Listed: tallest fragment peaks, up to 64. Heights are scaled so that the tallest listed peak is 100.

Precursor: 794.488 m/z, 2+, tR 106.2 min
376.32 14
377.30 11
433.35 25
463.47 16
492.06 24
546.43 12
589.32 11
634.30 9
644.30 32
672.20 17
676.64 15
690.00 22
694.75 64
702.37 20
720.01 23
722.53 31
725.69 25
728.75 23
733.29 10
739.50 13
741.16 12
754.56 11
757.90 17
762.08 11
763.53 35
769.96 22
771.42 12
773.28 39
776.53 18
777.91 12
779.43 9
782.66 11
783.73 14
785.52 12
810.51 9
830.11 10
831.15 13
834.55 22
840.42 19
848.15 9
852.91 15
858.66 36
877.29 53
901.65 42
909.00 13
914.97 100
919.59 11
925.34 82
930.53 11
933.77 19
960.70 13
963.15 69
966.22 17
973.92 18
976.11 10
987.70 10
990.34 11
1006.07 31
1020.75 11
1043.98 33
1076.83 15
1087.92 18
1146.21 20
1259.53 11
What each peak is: y1 +K[TMT6plex] 376.32, y3 +VN 589.32, y4 +L 702.37, prec-H2O++ 785.52
Match: [TMT6plex]-VIGVC[Carbamidomethyl]QLVNK[TMT6plex] (0.90)
Formula: C65[13C]8H128N16[15N]2O18S
Calculated mass: 1586.9584 Da
Explained intensity: 4%
Backbone bonds with an ion: 3 of 9

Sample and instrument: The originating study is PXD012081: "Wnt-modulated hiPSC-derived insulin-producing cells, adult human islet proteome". Organism(s): Homo sapiens. The study tests whether modulating Wnt signalling (WNT3A, WNT4, WNT5A, WNT5B, WNT5A plus WNT5B, or the tankyrase inhibitor G007-LK) helps hiPSC-derived stage 7 insulin-producing cells mature toward adult human islets. Cells from three hiPSC lines at stages S6, S7 day 7, S7 day 14 and Wnt-modulated S7 cells, together with pooled adult human islets, were compared by TMT 11-plex global proteomics. Each LC-MS run is one basic-pH fraction of a multiplexed pool, so each run holds all conditions. The sample: run type: fraction series; material: hiPSC-derived pancreatic endocrine cells and adult pancreatic islets (mixed in TMT pool); extract: basic pH reversed-phase peptide fraction. The protease here was trypsin. MS instrument: Orbitrap Fusion | fragmentation: CID. MS2 resolution: low (0.5 m/z tolerance).